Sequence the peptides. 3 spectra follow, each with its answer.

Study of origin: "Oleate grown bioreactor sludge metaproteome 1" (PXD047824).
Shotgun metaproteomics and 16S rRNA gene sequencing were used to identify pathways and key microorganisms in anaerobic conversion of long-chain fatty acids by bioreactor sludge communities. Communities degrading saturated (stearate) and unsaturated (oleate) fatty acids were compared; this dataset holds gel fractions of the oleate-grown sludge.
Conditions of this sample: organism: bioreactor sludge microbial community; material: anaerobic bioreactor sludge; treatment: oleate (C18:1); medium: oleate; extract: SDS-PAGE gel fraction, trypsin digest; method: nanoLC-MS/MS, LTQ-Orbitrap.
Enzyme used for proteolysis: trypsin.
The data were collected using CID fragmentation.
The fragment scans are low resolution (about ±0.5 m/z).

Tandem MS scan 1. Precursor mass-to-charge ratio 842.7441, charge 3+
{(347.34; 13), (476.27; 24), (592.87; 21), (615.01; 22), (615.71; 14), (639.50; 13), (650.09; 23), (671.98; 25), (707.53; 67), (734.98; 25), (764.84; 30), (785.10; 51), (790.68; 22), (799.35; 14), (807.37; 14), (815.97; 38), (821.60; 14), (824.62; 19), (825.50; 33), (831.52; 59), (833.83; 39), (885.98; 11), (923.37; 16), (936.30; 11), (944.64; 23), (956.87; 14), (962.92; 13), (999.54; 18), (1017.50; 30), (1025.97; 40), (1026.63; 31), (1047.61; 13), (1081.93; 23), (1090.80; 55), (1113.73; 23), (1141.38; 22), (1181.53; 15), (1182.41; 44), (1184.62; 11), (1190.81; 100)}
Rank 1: HQLLGM[+15.9949]AYQGLNANNM[+15.9949]VYETVK (prob. 98%)
Modifications: oxidation on M6 and oxidation on M16; Chemical formula: C109H172N30O35S2; Mass error: +2.4 ppm
Ion assignments: 1190.81 (b21^2) | 707.53 (b13^2) | 1090.80 (b19^2) | 1025.97 (b18^2) | 764.84 (b14^2) | 734.98 (y13^2) | 671.98 (b12^2) | 476.27 (y4) | 944.64 (b17^2) | 1113.73 (y9) | 650.09 (y11^2) | 1141.38 (b20^2) | 615.01 (b11^2) | 592.87 (y10^2) | 999.54 (y8) | 1181.53 (b21-H2O^2) | 821.60 (b15^2) | 799.35 (y14^2) | 639.50 (y5) | 347.34 (y3) | 885.98 (b16-H2O^2) | 1184.62 (y10)

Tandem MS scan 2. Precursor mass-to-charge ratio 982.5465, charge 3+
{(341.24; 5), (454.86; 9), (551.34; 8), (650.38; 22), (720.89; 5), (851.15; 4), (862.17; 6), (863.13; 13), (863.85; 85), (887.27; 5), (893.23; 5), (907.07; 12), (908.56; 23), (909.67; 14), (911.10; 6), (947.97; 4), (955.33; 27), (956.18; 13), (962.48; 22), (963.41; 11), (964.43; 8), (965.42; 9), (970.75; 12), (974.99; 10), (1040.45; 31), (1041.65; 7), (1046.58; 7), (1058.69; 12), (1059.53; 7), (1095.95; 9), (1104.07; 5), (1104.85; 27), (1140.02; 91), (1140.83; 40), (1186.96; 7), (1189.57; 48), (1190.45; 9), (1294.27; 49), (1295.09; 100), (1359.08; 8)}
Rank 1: ETGAPLVAQLGPGILTQIYDGIQRPLPK (prob. 90%)
Modifications: none; Chemical formula: C134H221N35O39; Mass error: -7.1 ppm
Ion assignments: 1295.09 (b25^2) | 1140.02 (y21^2) | 1294.27 (y24^2) | 1189.57 (y22^2) | 1040.45 (y19^2) | 1104.85 (b22^2) | 955.33 (y17^2) | 908.56 (y8) | 962.48 (b10-H2O or b19^2) | 909.67 (y8 iso1) | 863.13 (y24^3) | 974.99 (y18-H2O^2 or y18-NH3^2) | 454.86 (y8^2) | 551.34 (b6-H2O) | 1104.07 (y20^2) | 341.24 (b4-H2O)

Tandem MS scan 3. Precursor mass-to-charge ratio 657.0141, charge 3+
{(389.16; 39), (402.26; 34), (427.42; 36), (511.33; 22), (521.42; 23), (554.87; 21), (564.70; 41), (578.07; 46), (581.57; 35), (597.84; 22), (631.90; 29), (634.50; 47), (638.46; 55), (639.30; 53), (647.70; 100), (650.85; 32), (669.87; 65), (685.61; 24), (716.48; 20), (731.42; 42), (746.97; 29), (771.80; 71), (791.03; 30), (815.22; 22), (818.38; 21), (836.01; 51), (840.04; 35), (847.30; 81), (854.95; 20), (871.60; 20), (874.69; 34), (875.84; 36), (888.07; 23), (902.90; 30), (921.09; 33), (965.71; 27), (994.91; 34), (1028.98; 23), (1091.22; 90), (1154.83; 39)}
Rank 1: GAQAVSSTLLYFNDIIEK (prob. 90%)
Modifications: none; Chemical formula: C89H141N21O29; Mass error: +0.0 ppm
Ion assignments: 847.30 (b16^2) | 771.80 (y13^2) | 634.50 (y10^2) | 578.07 (y9^2) | 731.42 (y6) | 389.16 (y3) | 1154.83 (y9) | 427.42 (b5) | 921.09 (y16^2) | 791.03 (b15^2) | 521.42 (y8^2) | 815.22 (b9)